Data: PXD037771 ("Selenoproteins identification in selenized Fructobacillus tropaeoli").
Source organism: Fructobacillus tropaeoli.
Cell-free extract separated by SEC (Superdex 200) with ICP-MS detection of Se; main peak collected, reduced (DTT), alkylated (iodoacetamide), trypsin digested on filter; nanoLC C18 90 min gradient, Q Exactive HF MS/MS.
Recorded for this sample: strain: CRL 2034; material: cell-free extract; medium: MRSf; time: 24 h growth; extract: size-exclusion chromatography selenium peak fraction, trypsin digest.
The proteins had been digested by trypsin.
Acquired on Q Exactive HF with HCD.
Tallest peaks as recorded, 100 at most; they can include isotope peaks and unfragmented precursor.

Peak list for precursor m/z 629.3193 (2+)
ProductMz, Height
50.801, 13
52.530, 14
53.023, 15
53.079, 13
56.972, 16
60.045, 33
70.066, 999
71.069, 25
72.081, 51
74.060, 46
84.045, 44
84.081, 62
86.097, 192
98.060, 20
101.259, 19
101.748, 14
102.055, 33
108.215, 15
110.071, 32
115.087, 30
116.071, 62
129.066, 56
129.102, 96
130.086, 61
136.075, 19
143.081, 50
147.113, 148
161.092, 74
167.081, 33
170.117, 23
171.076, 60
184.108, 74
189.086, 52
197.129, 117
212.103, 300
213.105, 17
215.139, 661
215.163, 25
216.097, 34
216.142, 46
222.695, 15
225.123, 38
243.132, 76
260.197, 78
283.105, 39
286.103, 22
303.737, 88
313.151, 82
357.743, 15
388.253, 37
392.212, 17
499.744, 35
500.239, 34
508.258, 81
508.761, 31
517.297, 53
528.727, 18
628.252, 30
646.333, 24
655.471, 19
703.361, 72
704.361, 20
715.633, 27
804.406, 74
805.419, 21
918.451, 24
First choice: EIPNTGEEQLK (very strong, 99%)
PTMs: none
Calculated mass: 1256.6248 Da
Precursor mass error: -0.6 ppm
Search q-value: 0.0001
Neutral mass: 1256.624 Da
Order not shown by the fragments: E1-I2
Interpreted peaks: Imm-P 70.066, Imm-P 13C 71.069, Imm-T 74.060, Imm-E-H2O 84.045, Imm-K-NH3 84.081, Imm-L/I 86.097, a1 102.055, y1-H2O 129.102, y1-NH3 130.086, y1 147.113, int PN-CO 184.108, int PN 212.103, int PN 13C 213.105, a2 215.139, int NT 216.097, a2 13C 216.142, b2-H2O 225.123, b2 243.132, y2 260.197, int PNT 313.151, y3 388.253, y9-NH3^2 499.744, y9^2 508.258, y9^2 13C 508.761, y4 517.297, int PNTGEE 628.252, y5 646.333, y6 703.361, y6 13C 704.361, y7 804.406, y8 918.451